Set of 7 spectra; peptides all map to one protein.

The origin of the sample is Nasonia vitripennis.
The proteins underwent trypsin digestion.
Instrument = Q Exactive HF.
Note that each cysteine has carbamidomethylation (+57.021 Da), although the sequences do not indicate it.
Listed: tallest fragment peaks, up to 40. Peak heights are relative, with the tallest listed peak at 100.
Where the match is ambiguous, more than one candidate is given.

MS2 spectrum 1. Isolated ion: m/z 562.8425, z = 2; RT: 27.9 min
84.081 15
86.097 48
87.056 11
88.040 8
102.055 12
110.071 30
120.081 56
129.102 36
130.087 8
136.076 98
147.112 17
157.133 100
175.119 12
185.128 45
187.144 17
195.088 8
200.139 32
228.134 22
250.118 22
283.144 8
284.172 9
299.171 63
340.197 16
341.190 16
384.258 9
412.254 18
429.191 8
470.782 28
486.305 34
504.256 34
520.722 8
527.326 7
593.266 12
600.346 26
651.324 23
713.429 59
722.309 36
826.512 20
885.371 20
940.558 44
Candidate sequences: {"AINIINPNKK": "99%"}
Peak labels: 147.112 -> y1, 486.305 -> y4, 600.346 -> y5, 713.429 -> y6, 826.512 -> y7, 940.558 -> y8, 470.782 -> y8^2+, 527.326 -> y9^2+, 185.128 -> b2, 299.171 -> b3, 412.254 -> b4, 129.102 -> y1-18, 130.087 -> y1-17, 157.133 -> a2, 384.258 -> a4, 200.139 -> internal IN-28, 228.134 -> internal IN, 340.197 -> internal PNK, 84.081 -> immonium K-17, 86.097 -> immonium L/I, 87.056 -> immonium N

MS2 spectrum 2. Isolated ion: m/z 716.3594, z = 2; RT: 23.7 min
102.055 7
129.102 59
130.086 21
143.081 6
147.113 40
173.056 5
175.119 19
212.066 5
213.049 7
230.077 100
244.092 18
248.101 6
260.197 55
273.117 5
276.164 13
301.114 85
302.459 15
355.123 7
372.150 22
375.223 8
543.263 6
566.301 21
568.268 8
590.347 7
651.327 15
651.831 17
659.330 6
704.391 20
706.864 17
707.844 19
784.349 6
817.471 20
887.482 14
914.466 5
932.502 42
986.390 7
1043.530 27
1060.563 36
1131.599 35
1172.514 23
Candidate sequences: {"DNAAQDINSKDIK": "99%"}
Peak labels: 147.113 -> y1, 260.197 -> y2, 375.223 -> y3, 590.347 -> y5, 704.391 -> y6, 817.471 -> y7, 932.502 -> y8, 1060.563 -> y9, 1131.599 -> y10, 566.301 -> y10^2+, 230.077 -> b2, 301.114 -> b3, 372.150 -> b4, 1172.514 -> b11, 129.102 -> y1-18, 130.086 -> y1-17, 1043.530 -> y9-17, 212.066 -> b2-18, 213.049 -> b2-17, 355.123 -> b4-17, 273.117 -> a3, 707.844 -> p-17^2+, 143.081 -> internal AA, 244.092 -> internal QD

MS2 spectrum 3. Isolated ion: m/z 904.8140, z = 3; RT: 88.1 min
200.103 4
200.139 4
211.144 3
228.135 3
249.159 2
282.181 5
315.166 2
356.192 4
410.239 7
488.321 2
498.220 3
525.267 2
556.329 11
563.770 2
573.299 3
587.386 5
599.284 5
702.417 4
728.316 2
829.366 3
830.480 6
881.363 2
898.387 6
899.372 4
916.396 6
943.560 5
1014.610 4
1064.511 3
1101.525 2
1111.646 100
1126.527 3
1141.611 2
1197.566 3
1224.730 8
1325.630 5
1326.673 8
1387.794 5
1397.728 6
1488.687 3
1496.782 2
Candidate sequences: {"NLQQDETSPLAQYIPALQDVTLVR": "99%"}
Peak labels: 488.321 -> y4, 587.386 -> y5, 702.417 -> y6, 830.480 -> y7, 943.560 -> y8, 1014.610 -> y9, 1111.646 -> y10, 556.329 -> y10^2+, 1224.730 -> y11, 1387.794 -> y12, 228.135 -> b2, 356.192 -> b3, 599.284 -> b5, 728.316 -> b6, 829.366 -> b7, 916.396 -> b8, 1126.527 -> b10, 1197.566 -> b11, 1325.630 -> b12, 1488.687 -> b13, 898.387 -> b8-18, 899.372 -> b8-17, 200.139 -> a2, 200.103 -> internal AQ, 211.144 -> internal PL, 282.181 -> internal PLA, 410.239 -> internal PLAQ, 525.267 -> internal PALQD, 573.299 -> internal PLAQY

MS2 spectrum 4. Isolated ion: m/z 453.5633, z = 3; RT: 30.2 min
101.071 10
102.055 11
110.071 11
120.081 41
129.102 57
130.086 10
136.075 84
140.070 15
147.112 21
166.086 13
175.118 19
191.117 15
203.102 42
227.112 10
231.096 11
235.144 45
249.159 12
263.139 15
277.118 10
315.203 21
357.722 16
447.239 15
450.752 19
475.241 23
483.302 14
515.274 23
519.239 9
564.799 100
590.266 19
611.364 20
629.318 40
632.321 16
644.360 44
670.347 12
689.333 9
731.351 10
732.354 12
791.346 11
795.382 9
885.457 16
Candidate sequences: {"TESRPVVDNWR": "99%"}
Peak labels: 175.118 -> y1, 475.241 -> y3, 590.266 -> y4, 689.333 -> y5, 885.457 -> y7, 564.799 -> y9^2+, 629.318 -> y10^2+, 231.096 -> b2, 670.347 -> b6, 203.102 -> a2, 102.055 -> immonium E

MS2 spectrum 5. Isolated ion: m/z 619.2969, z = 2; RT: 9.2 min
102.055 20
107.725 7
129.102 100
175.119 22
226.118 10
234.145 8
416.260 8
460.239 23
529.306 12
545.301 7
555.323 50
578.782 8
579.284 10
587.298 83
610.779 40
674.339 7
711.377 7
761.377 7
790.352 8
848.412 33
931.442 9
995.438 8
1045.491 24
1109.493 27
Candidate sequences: {"KNM[+15.9949]SSEELQR": "99%"}
Peak labels: 175.119 -> y1, 416.260 -> y3, 545.301 -> y4, 674.339 -> y5, 761.377 -> y6, 848.412 -> y7, 995.438 -> y8, 1109.493 -> y9, 931.442 -> y8-64, 1045.491 -> y9-64, 226.118 -> b2-17, 587.298 -> p-64^2+, 610.779 -> p-17^2+, 102.055 -> immonium E

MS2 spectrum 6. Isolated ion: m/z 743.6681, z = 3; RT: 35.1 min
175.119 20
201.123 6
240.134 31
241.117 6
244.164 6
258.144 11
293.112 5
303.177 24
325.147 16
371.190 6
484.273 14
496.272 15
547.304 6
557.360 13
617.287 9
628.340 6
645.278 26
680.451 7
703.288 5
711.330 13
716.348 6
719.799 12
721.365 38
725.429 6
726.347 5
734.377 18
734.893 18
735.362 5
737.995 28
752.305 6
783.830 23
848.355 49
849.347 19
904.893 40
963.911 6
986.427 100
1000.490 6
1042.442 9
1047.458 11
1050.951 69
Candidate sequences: {"KEYIEQMNSMREEEEQR": "99%"}
Peak labels: 175.119 -> y1, 303.177 -> y2, 719.799 -> y11^2+, 783.830 -> y12^2+, 848.355 -> y13^2+, 904.893 -> y14^2+, 986.427 -> y15^2+, 1050.951 -> y16^2+, 258.144 -> b2, 963.911 -> b15^2+, 645.278 -> y10-18^2+, 1042.442 -> y16-17^2+, 240.134 -> b2-18, 241.117 -> b2-17, 737.995 -> p-17^3+, 293.112 -> internal EY, 371.190 -> internal IEQ

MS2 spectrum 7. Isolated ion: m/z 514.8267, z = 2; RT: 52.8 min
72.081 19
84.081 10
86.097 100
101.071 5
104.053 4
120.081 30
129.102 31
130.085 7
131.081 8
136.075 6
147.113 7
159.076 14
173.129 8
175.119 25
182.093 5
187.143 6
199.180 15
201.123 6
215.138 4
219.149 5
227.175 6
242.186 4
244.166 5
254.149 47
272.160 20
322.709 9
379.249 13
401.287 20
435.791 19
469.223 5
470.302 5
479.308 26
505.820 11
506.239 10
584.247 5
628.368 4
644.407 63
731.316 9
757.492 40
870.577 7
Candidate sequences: {"ASLLKDIIR": "99%"}
Peak labels: 175.119 -> y1, 401.287 -> y3, 644.407 -> y5, 322.709 -> y5^2+, 757.492 -> y6, 379.249 -> y6^2+, 870.577 -> y7, 435.791 -> y7^2+, 479.308 -> y8^2+, 159.076 -> b2, 272.160 -> b3, 628.368 -> b6, 470.302 -> y8-18^2+, 254.149 -> b3-18, 131.081 -> a2, 244.166 -> a3, 505.820 -> p-18^2+, 173.129 -> internal SL-28, 199.180 -> internal LL-28, 201.123 -> internal SL, 227.175 -> internal LL, 242.186 -> internal LK, 84.081 -> immonium K-17, 86.097 -> immonium L/I

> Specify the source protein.
Eukaryotic translation initiation factor 3 subunit A (100116055, A0A7M7GFH7).

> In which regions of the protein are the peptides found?
KNMSSEELQR (310-319), ASLLKDIIR (370-378), NLQQDETSPLAQYIPALQDVTLVR (415-438), AINIINPNKK (533-542), KEYIEQMNSMREEEEQR (579-595), TESRPVVDNWR (1023-1033), DNAAQDINSKDIK (1055-1067).

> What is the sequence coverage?
Of 1083 residues, they cover 94 (9%).